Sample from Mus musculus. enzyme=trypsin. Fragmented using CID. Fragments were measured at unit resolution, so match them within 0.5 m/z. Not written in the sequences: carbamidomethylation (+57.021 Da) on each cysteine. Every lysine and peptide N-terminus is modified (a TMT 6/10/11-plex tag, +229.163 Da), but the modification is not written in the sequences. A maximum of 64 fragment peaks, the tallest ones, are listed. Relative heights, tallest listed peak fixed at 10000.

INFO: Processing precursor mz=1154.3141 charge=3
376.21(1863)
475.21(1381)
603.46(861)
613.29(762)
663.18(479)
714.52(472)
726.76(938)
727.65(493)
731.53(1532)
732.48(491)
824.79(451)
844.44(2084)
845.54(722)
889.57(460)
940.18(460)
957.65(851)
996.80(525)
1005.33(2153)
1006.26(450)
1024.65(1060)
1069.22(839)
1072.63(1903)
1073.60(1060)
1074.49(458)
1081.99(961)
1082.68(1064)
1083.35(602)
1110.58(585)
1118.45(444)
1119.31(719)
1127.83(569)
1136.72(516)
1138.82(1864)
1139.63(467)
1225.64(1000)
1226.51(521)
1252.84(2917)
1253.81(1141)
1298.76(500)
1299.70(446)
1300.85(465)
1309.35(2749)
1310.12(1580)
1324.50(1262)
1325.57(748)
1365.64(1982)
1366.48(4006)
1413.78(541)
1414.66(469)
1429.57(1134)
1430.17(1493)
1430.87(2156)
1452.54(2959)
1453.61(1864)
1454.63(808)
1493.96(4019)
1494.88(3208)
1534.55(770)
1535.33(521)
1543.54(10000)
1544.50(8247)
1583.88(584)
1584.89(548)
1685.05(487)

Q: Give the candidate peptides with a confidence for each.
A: AHVTLGCAADVQPVQTGLDLLDILQQVK (high)

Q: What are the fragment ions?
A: 376.21 = y1; 475.21 = y2; 603.46 = y3; 613.29 = b10++; 726.76 = b12++; 731.53 = y4; 732.48 = y4 isotope; 824.79 = b14++; 844.44 = y5; 845.54 = y5 isotope; 957.65 = y6; 1005.33 = y16++; 1024.65 = b18++; 1069.22 = y17++; 1072.63 = y7; 1073.60 = y7 isotope; 1081.99 = b19++; 1110.58 = b9; 1118.45 = y18++; 1138.82 = b20++; 1225.64 = b10; 1226.51 = b10 isotope; 1252.84 = b22++; 1298.76 = y9; 1299.70 = y9 isotope; 1309.35 = b23++; 1324.50 = b11; 1325.57 = b11 isotope; 1365.64 = b24++; 1413.78 = y10; 1414.66 = y10 isotope; 1430.17 = b25++; 1452.54 = b12; 1453.61 = b12 isotope; 1493.96 = b26++; 1543.54 = b27++; 1583.88 = y12; 1584.89 = y12 isotope; 1685.05 = y13

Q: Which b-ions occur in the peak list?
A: b9, b10, b11, b12, b14, b18, b19, b20, b22, b23, b24, b25, b26 and b27.

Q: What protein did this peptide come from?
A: 2',3'-cyclic-nucleotide 3'-phosphodiesterase (Cnp, P16330), residues 328 to 355.

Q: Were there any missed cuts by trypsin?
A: None were missed.